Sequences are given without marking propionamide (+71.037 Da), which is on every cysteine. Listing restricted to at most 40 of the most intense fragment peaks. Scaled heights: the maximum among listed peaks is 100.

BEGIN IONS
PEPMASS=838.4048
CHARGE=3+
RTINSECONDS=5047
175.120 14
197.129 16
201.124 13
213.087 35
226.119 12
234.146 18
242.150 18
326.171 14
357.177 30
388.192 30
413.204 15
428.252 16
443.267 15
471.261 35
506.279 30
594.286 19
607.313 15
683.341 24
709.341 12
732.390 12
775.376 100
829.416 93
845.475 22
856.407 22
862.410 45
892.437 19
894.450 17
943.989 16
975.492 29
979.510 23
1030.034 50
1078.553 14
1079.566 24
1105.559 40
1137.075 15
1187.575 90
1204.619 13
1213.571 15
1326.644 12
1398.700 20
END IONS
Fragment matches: y1 +R 175.120, y4 +SLM 506.279, y7 +PGD 775.376, y7 2+ 388.192, y8 +S 862.410, y9 +L 975.492, y11 +PD 1187.575, y11 2+ 594.286, y15 2+ 829.416, b7 856.407, b10 +PPY 1213.571, b11 +L 1326.644, internal-LS 201.124, internal-PD 213.087, internal-LPD 326.171, internal-PDLS 413.204, internal-PPYL 471.261, internal-PPYLPD 683.341
First choice: WLDTPGWPPYLPDLSPGDSLMR 90%
Theoretical neutral mass: 2512.2097 Da | Bond coverage: 8 of 21 | Measured neutral mass: 2512.193 Da | Order taken from the database: W1-W7, P8-Y10, P12-D13, P16-D18, S19-M21

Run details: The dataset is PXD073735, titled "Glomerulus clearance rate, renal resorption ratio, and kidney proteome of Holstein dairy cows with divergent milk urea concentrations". The sample analysed here came from Bos taurus. The study asks why Holstein dairy cows with high milk urea concentrations have lower renal clearance of urea, uric acid and creatinine. It compares renal clearance and the kidney cortex and medulla proteome of 9 high-milk-urea cows with 9 low-milk-urea cows kept on the same diet. The peptides come from proteins digested with trypsin. These spectra were measured on Q Exactive HF.